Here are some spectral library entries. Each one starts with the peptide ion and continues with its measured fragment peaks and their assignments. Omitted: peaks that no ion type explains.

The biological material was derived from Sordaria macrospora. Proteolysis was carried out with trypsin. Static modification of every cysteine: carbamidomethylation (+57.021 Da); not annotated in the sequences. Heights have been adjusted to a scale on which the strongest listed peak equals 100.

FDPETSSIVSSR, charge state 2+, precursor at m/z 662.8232
120.081	17	imm F
173.128	23	internal SI-CO
175.119	8	y1
183.113	3	internal SI-H2O
199.108	27	internal PE-CO
201.123	17	internal SI
213.087	3	internal DP
227.102	43	internal PE
235.107	13	a2
262.151	2	y2
263.102	10	b2
310.139	5	internal PET-H2O
328.150	14	internal PET
342.129	3	internal DPE
349.182	14	y3
415.182	3	internal PETS
448.250	19	y4
522.769	34	y10-H2O++
531.774	68	y10++
561.336	12	y5
648.367	22	y6
735.398	41	y7
818.433	4	y8-H2O
836.447	100	y8
947.478	8	y9-H2O
965.489	36	y9
1062.544	44	y10
Confidence: confident

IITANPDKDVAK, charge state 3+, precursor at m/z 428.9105
129.102	17	y1-H2O
130.086	13	y1-NH3
145.097	39	internal TA-CO
147.113	24	y1
173.092	36	internal TA
186.087	6	internal AN
187.144	9	internal IT-CO
197.128	7	internal IT-H2O
199.180	95	a2
212.102	2	internal NP
215.139	7	internal IT
218.149	14	y2
227.176	14	b2
287.136	7	internal TAN
317.217	15	y3
341.182	5	internal PDK
377.708	2	y7-H2O++
386.713	29	y7++
400.219	2	internal ITAN
414.238	2	y4-H2O
432.247	11	y4
435.222	13	y8-NH3++
443.735	21	y8++
456.208	8	internal PDKD
529.777	33	y10++
555.277	14	internal PDKDV
560.341	20	y5
586.319	10	y11++
626.317	16	internal PDKDVA
675.371	10	y6
754.402	8	y7-H2O
772.420	100	y7
886.458	31	y8
940.477	3	y9-NH3
957.501	28	y9
1058.556	2	y10
Confidence: confident

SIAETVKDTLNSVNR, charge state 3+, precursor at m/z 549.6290
173.093	5	internal AE-CO
173.128	100	a2
175.119	6	y1
187.144	2	internal TL-CO
197.128	3	internal TL-H2O
201.088	10	internal AE
201.123	25	b2
215.139	1	internal TL
228.171	1	internal VK
272.162	3	b3
284.125	10	internal AET-H2O
289.162	3	y2
302.134	11	internal AET
383.193	5	b4-H2O
388.229	3	y3
401.204	1	b4
444.242	1	internal TVKD
475.261	9	y4
523.783	2	y9++
572.278	2	y5-NH3
589.304	21	y5
702.386	7	y6
723.881	1	y13++
803.435	12	y7
901.442	4	y8-NH3
918.464	24	y8
927.473	1	b9-H2O
945.479	2	b9
1029.540	1	y9-NH3
1046.555	15	y9
1145.621	2	y10
1429.735	6	y13-NH3
Confidence: confident

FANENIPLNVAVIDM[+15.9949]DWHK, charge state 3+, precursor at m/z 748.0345
183.149	19	internal IP-CO
186.123	9	internal NV-CO
191.118	41	a2
200.139	11	internal NI-CO
211.144	17	internal IP
214.119	8	internal NV
216.098	8	internal NE-CO
219.113	28	b2
226.082	13	internal NE-H2O
228.134	7	internal NI
244.093	43	internal NE
266.161	8	y2-H2O
284.171	17	y2
325.186	72	internal NIP
333.155	14	b3
358.135	30	internal NEN
424.255	35	internal PLNV
462.196	9	b4
470.252	16	y3
495.292	24	internal PLNVA
559.214	13	b5-NH3
576.238	10	b5
585.277	10	y4
594.361	19	internal PLNVAV
672.300	32	b6-NH3
689.323	37	b6
732.311	21	y5
777.392	15	y13++
783.339	17	y6-CH4SO
847.339	56	y6
896.425	30	y7-CH4SO
942.404	7	y7-H2O
960.423	90	y7
995.487	35	b9-H2O
1013.510	18	b9
1059.491	65	y8
1066.532	35	y9-CH4SO
1112.515	10	y9-H2O
1130.523	100	y9
1165.588	12	b11-H2O
1229.582	9	y10
1343.649	19	y11
1553.786	19	y13
Confidence: confident

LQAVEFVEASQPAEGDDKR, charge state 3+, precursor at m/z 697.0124
171.112	5	internal AV
175.119	9	y1
201.124	4	internal VE-CO
216.097	2	internal SQ
225.123	9	b2-NH3
229.119	7	internal VE
242.149	28	b2
249.123	2	internal EF-CO
277.118	2	internal EF
282.144	2	internal AVE-H2O
299.170	3	internal QAV
300.153	10	internal AVE
303.213	26	y2
313.186	20	b3
376.186	8	internal VEF
418.238	2	y3
447.224	7	internal AVEF
590.287	11	y5
688.367	3	b6
719.332	3	y6
774.870	2	y14++
790.355	7	y7
887.421	100	y8
916.469	2	b8
924.432	2	y17++
998.456	3	y9-NH3
1015.477	4	y9
1102.514	13	y10
1173.552	11	y11
1302.575	12	y12
1401.661	2	y13
Confidence: confident

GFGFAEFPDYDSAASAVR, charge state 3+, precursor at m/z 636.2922
131.080	7	internal SA-CO
136.076	31	imm Y
159.077	8	internal SA
175.119	21	y1
177.102	38	a2
185.092	4	internal PD-CO
201.087	10	internal AE
205.097	20	b2
213.087	28	internal PD
217.133	3	internal FP-CO
245.128	5	internal FP
251.102	5	internal DY-CO
257.161	3	y2-NH3
262.119	13	b3
274.187	4	y2
279.097	4	internal DY
345.224	17	y3
348.156	7	internal FAE
360.153	6	internal FPD
376.149	7	internal PDY
405.173	6	internal GFAE
432.257	61	y4
452.229	8	a5
461.218	6	y9-H2O++
480.222	6	b5
485.283	3	y5-H2O
491.176	33	internal PDYD
503.293	100	y5
574.329	44	y6
581.269	4	a6
591.255	8	b6-H2O
609.265	9	b6
643.352	2	y7-H2O
649.801	3	y12++
661.362	71	y7
728.334	7	a7
738.321	12	b7-H2O
756.328	14	b7
758.373	8	y8-H2O
776.388	46	y8
921.439	7	y9-H2O
939.446	15	y9
1054.481	20	y10
1133.519	13	y11-H2O
1151.531	31	y11
Confidence: confident